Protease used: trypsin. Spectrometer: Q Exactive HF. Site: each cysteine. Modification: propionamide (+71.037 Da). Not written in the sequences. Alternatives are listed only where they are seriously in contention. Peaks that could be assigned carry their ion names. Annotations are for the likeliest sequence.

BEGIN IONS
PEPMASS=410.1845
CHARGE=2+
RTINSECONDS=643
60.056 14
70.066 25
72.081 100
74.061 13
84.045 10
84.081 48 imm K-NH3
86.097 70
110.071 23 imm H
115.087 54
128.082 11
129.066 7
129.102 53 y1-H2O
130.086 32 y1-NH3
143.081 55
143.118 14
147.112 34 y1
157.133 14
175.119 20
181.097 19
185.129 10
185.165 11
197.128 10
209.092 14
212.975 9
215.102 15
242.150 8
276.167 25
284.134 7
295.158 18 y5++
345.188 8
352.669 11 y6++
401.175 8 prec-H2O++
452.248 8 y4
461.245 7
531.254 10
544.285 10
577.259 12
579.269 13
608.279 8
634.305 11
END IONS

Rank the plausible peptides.
DDHSFAK (confidence 98%)

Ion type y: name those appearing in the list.
y1, y4, y5 and y6.

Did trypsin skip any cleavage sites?
Count: 0.